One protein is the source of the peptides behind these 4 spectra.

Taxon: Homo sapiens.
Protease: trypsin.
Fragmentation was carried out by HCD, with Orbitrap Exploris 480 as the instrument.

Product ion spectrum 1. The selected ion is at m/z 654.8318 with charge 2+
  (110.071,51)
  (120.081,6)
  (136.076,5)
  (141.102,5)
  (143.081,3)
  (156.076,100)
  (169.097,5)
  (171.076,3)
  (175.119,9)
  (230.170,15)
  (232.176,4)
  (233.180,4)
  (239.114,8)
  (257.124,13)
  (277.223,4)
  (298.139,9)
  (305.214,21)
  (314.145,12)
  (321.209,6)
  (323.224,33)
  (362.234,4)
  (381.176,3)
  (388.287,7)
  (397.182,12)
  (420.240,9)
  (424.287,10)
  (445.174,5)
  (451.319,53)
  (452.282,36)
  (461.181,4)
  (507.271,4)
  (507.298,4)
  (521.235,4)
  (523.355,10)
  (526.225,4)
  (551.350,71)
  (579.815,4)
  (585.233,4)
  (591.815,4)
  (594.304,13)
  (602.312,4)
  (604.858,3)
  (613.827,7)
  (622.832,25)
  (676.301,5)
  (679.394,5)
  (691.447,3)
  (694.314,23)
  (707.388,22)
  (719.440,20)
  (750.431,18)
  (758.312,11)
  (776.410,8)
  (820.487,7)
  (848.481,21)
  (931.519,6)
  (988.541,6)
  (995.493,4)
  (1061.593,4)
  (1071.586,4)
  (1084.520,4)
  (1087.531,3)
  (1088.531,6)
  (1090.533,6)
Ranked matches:
1. [TMTpro]-FVPAEM[Oxidation]GTH (99%)
Explained peaks: [(156.076, "y1"), (551.350, "b2"), (110.071, "imm(H)"), (452.282, "b1"), (622.832, "prec-CH4SO++"), (694.314, "y7-CH4SO"), (848.481, "b5"), (305.214, "intact tag"), (719.440, "b4"), (257.124, "y2"), (314.145, "y3"), (397.182, "y4-CH4SO"), (758.312, "y7"), (424.287, "a1"), (523.355, "a2"), (298.139, "int. PAE"), (239.114, "y2-H2O"), (820.487, "a5"), (931.519, "b6-CH4SO"), (120.081, "imm(F)"), (988.541, "b7-CH4SO"), (445.174, "int. PAEM[Oxidation]"), (169.097, "int. PA"), (141.102, "int. PA-CO"), (526.225, "y5-CH4SO"), (461.181, "y4"), (691.447, "a4")]

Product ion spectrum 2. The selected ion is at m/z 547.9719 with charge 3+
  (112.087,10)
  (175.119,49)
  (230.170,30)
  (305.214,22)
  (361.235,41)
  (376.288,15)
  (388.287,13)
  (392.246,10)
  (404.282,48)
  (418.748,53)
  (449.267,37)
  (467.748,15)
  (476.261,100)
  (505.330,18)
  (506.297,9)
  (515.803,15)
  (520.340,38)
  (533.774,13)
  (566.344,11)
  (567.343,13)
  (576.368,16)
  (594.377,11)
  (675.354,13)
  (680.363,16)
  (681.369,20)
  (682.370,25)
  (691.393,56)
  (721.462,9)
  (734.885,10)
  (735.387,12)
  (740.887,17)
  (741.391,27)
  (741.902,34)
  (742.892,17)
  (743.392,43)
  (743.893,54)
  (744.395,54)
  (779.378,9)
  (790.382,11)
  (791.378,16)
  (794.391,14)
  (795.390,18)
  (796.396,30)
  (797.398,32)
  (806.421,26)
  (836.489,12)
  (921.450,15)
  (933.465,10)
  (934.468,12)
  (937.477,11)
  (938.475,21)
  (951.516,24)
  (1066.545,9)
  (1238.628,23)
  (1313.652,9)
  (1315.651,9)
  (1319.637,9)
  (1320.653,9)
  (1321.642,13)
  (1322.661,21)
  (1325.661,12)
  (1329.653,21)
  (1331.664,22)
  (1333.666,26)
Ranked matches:
1. [TMTpro]-VTAN[Deamidated]N[Deamidated]DK[TMTpro]NR (99%)
Explained peaks: [(476.261, "y5++"), (691.393, "b4"), (418.748, "y4++"), (175.119, "y1"), (404.282, "b1"), (361.235, "y3++"), (806.421, "b5"), (951.516, "y5"), (1238.628, "y8"), (305.214, "intact tag"), (505.330, "b2"), (576.368, "b3"), (467.748, "y5-NH3++"), (376.288, "a1"), (921.450, "b6"), (533.774, "y6++"), (836.489, "y4"), (112.087, "imm(R-NH3)"), (1066.545, "y6"), (721.462, "y3")]

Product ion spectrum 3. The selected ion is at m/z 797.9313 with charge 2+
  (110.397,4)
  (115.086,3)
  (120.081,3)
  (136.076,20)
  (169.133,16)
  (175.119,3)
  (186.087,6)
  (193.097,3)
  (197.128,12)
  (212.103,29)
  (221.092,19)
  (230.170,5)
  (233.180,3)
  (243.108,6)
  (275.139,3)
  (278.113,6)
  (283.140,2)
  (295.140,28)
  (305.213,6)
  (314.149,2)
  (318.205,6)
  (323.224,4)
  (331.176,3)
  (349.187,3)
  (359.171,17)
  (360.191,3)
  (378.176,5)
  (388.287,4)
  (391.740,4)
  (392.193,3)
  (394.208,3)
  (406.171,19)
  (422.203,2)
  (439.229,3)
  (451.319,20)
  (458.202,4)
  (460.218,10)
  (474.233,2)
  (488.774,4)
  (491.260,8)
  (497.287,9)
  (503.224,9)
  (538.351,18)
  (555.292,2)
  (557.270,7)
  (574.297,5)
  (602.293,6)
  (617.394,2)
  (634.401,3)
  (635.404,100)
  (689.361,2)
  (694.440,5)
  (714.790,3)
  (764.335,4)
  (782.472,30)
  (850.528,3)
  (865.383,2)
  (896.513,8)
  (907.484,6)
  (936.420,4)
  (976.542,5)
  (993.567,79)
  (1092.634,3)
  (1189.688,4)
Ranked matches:
1. YGGQPVPNFPSK[TMTpro] (99%)
Explained peaks: [(635.404, "y3"), (993.567, "y6"), (782.472, "y4"), (212.103, "int. PN"), (136.076, "imm(Y)"), (451.319, "y1"), (406.171, "b4"), (221.092, "b2"), (538.351, "y2"), (359.171, "int. PNF"), (169.133, "int. PV-CO"), (197.128, "int. PV"), (503.224, "b5"), (497.287, "y6++"), (896.513, "y5"), (305.213, "intact tag"), (243.108, "int. GGQ"), (602.293, "b6"), (186.087, "int. GQ"), (278.113, "b3"), (378.176, "a4"), (976.542, "y6-NH3"), (574.297, "a6"), (488.774, "y6-NH3++"), (1189.688, "y8"), (1092.634, "y7"), (193.097, "a2"), (120.081, "imm(F)"), (617.394, "y3-H2O"), (283.140, "int. GQP"), (555.292, "int. PVPNF")]

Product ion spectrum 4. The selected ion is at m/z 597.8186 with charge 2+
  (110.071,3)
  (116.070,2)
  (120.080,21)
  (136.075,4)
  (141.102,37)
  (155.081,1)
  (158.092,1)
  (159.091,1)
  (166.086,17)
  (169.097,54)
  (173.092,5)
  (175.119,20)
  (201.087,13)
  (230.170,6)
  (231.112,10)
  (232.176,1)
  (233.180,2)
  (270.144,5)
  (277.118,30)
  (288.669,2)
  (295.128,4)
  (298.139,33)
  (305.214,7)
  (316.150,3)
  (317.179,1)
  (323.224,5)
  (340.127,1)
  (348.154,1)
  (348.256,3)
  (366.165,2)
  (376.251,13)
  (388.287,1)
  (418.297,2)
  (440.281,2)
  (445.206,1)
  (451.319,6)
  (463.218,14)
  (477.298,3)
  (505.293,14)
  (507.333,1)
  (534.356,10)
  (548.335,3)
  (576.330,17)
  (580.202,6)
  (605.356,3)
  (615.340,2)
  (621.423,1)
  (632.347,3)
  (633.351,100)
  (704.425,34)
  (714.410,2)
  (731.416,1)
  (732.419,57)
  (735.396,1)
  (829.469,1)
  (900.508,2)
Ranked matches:
1. [TMTpro]-AEAGVPAEF (99%)
Explained peaks: [(633.351, "b4"), (732.419, "b5"), (169.097, "int. PA"), (141.102, "int. PA-CO"), (704.425, "a5"), (298.139, "int. PAE"), (277.118, "y2-H2O"), (120.080, "imm(F)"), (166.086, "y1"), (576.330, "b3"), (505.293, "b2"), (463.218, "y4"), (376.251, "b1"), (201.087, "int. EA"), (305.214, "intact tag"), (173.092, "int. EA-CO"), (295.128, "y2"), (477.298, "a2"), (348.256, "a1"), (605.356, "a4"), (548.335, "a3"), (366.165, "y3"), (900.508, "b7"), (714.410, "b5-H2O"), (615.340, "b4-H2O"), (445.206, "y4-H2O"), (829.469, "b6"), (348.154, "y3-H2O")]

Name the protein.
Filamin-A (FLNA, P21333).